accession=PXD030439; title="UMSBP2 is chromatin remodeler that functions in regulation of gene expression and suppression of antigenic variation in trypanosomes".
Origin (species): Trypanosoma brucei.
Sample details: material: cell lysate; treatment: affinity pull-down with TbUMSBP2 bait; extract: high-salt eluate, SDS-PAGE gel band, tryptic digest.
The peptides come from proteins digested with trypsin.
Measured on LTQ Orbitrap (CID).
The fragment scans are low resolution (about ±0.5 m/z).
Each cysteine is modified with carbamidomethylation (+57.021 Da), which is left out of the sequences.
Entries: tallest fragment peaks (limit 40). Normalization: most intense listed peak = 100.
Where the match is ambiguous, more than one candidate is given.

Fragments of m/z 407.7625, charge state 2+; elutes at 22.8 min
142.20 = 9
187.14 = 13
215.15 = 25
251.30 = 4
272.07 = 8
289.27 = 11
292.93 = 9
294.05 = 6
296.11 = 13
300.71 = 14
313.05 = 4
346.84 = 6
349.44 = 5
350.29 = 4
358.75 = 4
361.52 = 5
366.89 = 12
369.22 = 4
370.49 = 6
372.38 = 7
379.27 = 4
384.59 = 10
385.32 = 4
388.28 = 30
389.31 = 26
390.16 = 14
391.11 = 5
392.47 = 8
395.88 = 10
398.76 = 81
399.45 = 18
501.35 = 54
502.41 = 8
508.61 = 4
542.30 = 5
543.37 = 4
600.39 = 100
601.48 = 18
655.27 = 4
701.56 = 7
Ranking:
* LTVIVNR [secure]
Mods: none; Theoretical neutral mass: 813.5072 Da; Precursor mass error: +3.9 ppm; Bonds covered: 5 of 6; Protein: Obg-like ATPase 1 (30M24.50, Q586U4); Protein positions: 169-175
Peak labels: 187.14: a2, 215.15: b2, 251.30: y4(2+), 289.27: y2, 296.11: b3-H2O, 300.71: y5(2+), 388.28: y3, 398.76: precursor-H2O(2+), 501.35: y4, 502.41: y4+i, 600.39: y5, 601.48: y5+i, 701.56: y6